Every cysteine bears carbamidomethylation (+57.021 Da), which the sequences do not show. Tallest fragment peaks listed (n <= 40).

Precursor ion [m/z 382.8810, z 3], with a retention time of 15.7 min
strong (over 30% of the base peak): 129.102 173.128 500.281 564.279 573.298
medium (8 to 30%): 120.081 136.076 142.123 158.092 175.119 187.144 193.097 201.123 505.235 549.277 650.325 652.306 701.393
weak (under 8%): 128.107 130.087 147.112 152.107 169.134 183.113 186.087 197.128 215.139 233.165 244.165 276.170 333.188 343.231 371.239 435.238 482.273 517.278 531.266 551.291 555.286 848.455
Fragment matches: y1 at 175.119; y5 at 573.298; y6 at 701.393; y7 at 848.455; y9(2+) at 517.278; y1-17 at 158.092; y5-18 at 555.286; Imm-F at 120.081
Best candidate: INAFKPTAER [very strong, 99%]
Modifications: none | Calculated monoisotopic mass: 1145.6193 Da | Mass error: +1.6 ppm | Cleavages seen: 5 of 9 | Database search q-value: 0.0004

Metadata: Proteolysis was carried out with trypsin. The measurements used Q Exactive as the mass spectrometer and HCD for fragmentation.